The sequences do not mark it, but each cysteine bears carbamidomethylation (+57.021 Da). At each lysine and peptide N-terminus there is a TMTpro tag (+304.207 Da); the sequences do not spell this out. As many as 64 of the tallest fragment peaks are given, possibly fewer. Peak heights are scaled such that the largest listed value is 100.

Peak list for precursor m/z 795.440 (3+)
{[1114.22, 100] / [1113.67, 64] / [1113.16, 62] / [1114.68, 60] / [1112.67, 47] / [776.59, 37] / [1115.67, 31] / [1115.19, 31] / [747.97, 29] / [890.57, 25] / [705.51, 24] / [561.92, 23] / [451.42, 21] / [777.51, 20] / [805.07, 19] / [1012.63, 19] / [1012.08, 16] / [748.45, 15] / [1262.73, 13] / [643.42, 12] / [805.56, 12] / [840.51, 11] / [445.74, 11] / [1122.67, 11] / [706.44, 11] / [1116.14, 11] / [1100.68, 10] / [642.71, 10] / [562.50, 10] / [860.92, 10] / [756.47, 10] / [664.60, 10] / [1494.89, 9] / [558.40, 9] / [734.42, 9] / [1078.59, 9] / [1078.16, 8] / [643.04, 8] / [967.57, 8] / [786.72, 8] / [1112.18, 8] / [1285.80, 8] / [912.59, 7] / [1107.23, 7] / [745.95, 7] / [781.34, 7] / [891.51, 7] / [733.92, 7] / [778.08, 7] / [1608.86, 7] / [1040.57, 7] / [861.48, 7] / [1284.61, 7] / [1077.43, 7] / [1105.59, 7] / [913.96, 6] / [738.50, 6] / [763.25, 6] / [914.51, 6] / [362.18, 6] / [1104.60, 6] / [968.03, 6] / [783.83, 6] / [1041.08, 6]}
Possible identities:
1) GPVFAPPYEPLPENVK with a sodium ion in place of a proton (+21.982 Da) (unlocalised) - 90%
From protein: DNA topoisomerase 1 (TOP1, P11387); Location: 224-239; Measured neutral mass: 2383.298 Da
Identified fragments:
{[1114.22, 100] = unknown / [1113.67, 64] = unknown / [1113.16, 62] = unknown / [1114.68, 60] = unknown / [1112.67, 47] = unknown / [776.59, 37] = b5 / [1115.67, 31] = unknown / [1115.19, 31] = unknown / [747.97, 29] = unknown / [890.57, 25] = y5 / [705.51, 24] = b4 / [561.92, 23] = unknown / [451.42, 21] = y1 / [777.51, 20] = b5 isotope / [805.07, 19] = y11^2+ / [1012.63, 19] = unknown / [1012.08, 16] = y15^2+ / [748.45, 15] = unknown / [1262.73, 13] = unknown / [643.42, 12] = unknown / [805.56, 12] = unknown / [840.51, 11] = y12^2+ / [445.74, 11] = y5^2+ / [1122.67, 11] = unknown / [706.44, 11] = b4 isotope / [1116.14, 11] = unknown / [1100.68, 10] = y7 / [642.71, 10] = b9^2+ / [562.50, 10] = unknown / [860.92, 10] = b13^2+ / [756.47, 10] = y10^2+ / [664.60, 10] = y3 / [1494.89, 9] = b11 / [558.40, 9] = b3 / [734.42, 9] = unknown / [1078.59, 9] = unknown / [1078.16, 8] = unknown / [643.04, 8] = unknown / [967.57, 8] = b15^2+ / [786.72, 8] = unknown / [1112.18, 8] = unknown / [1285.80, 8] = unknown / [912.59, 7] = unknown / [1107.23, 7] = unknown / [745.95, 7] = unknown / [781.34, 7] = unknown / [891.51, 7] = y5 isotope / [733.92, 7] = unknown / [778.08, 7] = unknown / [1608.86, 7] = y11 / [1040.57, 7] = unknown / [861.48, 7] = unknown / [1284.61, 7] = b9 / [1077.43, 7] = unknown / [1105.59, 7] = unknown / [913.96, 6] = y13^2+ / [738.50, 6] = unknown / [763.25, 6] = unknown / [914.51, 6] = unknown / [362.18, 6] = b1 / [1104.60, 6] = unknown / [968.03, 6] = unknown / [783.83, 6] = unknown / [1041.08, 6] = unknown}

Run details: organism=Homo sapiens. Conditions of this sample: material: cultured cells; extract: OOPS interface (RNA-bound proteins); mixed conditions: mesothelioma patient-derived cell lines 7T, 8T, 13T and healthy primary control cells. Digested with trypsin. Spectra from Orbitrap Fusion Lumos, fragmentation method CID. Fragment tolerance: 0.5 m/z.